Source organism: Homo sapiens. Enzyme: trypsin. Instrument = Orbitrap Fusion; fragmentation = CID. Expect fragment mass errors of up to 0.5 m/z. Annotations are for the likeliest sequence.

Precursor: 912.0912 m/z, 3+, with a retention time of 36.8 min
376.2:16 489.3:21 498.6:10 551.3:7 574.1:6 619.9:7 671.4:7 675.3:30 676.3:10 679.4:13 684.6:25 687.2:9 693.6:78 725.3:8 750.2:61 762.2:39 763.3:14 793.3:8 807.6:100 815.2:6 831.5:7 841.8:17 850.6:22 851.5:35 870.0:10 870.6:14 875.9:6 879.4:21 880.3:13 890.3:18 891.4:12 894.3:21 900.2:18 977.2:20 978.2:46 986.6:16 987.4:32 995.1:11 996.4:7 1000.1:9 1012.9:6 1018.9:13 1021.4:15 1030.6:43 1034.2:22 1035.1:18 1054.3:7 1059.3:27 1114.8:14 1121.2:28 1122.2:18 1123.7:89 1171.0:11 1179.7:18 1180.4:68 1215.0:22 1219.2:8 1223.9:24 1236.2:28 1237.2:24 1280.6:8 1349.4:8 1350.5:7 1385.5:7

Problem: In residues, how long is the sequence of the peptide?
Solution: Residue count: 23.

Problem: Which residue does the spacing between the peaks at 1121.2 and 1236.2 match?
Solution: Peak-to-peak difference 115.0; matches aspartate (D), residue mass 115.0.

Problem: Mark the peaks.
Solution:
376.2	y3 +SNR
762.2	y7
890.3	y8 +Q
977.2	y9 +S
1034.2	y10 +G
1121.2	y11 +S
1236.2	y12 +D
1349.4	y13 +L
551.3	b3 +(+229.16)-HAL
679.4	b4 +Q
793.3	b5 +N
995.1	b7 +SD
1385.5	b10 +C(+57.02)TE
693.6	b10++
750.2	b11++ +L
807.6	b12++ +D
850.6	b13++ +S
879.4	b14++ +G
987.4	b16++ +SQ
1030.6	b17++ +S
1059.3	b18++ +G
1123.7	b19++ +E
1180.4	b20++ +L
1223.9	b21++ +S
1280.6	b22++ +N
841.8	b13-H2O++
1021.4	b17-H2O++
1171.0	b20-H2O++
675.3	y13++ or y6
763.3	y7 13C
891.4	y8 13C
1035.1	y10 13C
1122.2	y11 13C
1237.2	y12 13C
1350.5	y13 13C

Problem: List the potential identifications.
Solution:
1) (+229.16)-HALQNSDC(+57.02)TELDSGSQSGELSNR (confidence 99%)

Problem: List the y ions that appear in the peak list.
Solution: y3, y7, y8, y9, y10, y11, y12 and y13.

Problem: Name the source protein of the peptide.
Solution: Isoform 2 of Caspase recruitment domain-containing protein 19 (CARD19, Q96LW7-2), residues 99 to 121.